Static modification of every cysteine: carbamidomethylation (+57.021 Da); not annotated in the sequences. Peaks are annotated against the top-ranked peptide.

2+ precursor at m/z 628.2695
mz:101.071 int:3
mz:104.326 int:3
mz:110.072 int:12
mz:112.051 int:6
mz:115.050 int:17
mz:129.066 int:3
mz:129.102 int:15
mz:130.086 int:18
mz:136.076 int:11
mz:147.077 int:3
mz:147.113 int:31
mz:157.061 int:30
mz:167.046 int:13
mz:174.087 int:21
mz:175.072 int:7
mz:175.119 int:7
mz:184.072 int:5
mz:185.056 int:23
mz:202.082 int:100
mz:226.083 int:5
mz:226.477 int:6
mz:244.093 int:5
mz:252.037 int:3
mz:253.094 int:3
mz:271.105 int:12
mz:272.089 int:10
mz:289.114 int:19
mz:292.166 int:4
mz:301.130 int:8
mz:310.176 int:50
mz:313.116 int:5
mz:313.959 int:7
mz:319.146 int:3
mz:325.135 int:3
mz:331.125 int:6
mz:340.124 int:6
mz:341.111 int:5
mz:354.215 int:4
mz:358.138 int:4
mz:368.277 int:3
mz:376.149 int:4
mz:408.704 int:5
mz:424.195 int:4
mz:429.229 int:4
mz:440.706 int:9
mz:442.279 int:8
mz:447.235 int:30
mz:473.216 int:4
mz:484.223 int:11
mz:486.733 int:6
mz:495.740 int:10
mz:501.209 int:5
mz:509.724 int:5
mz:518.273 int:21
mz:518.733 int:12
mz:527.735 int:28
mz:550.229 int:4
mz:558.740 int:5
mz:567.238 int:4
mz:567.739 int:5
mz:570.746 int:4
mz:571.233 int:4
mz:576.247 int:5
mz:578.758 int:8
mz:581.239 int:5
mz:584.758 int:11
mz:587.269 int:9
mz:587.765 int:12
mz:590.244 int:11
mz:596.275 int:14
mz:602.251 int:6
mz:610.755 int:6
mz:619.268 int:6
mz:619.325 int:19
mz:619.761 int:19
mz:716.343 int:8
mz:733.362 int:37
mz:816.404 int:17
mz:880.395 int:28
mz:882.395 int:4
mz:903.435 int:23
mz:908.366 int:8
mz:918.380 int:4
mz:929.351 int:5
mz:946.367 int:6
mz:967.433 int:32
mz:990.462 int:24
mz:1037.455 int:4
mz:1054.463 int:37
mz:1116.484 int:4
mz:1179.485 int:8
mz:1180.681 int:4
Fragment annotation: 147.113 is y1 +K | 310.176 is y2 +Y | 447.235 is y3 +H | 518.273 is y4 +A | 619.325 is y5 +T | 733.362 is y6 +N | 880.395 is y7 +M(+15.99) | 440.706 is y7++ | 967.433 is y8 +S | 484.223 is y8++ | 1054.463 is y9 +S | 527.735 is y9++ | 584.758 is y10++ +N | 202.082 is b2 +SN | 289.114 is b3 +S | 376.149 is b4 +S | 946.367 is b9 | 129.102 is y1-H2O | 130.086 is y1-NH3 | 292.166 is y2-H2O | 716.343 is y6-NH3 | 816.404 is y7-CH4SO | 408.704 is y7-CH4SO++ | 903.435 is y8-CH4SO | 990.462 is y9-CH4SO | 495.740 is y9-CH4SO++ | 518.733 is y9-H2O++ | 576.247 is y10-NH3++ | 184.072 is b2-H2O | 185.056 is b2-NH3 | 271.105 is b3-H2O | 272.089 is b3-NH3 | 358.138 is b4-H2O | 929.351 is b9-NH3 | 174.087 is a2 | 918.380 is a9 | 596.275 is prec-CH4SO++ | 619.268 is prec-H2O++ | 619.761 is prec-NH3++ | 147.077 is internal SS-CO | 157.061 is internal SS-H2O | 175.072 is internal SS | 301.130 is internal HY | 424.195 is internal NTAH | 473.216 is internal TAHY | 110.072 is immonium H | 136.076 is immonium Y
Rank 1: SNSSM(+15.99)NTAHYK - firm, 99%
Modifications: oxidation on M5
Mass error: -4.3 ppm
Matched intensity: 76%
Bonds covered: 10 of 10
Precursor neutral mass: 1254.524 Da
Specificity: one end was not made by the enzyme

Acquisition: The sample was digested using trypsin. Mass spectrometer: Orbitrap Exploris 480. Fragmentation method: HCD.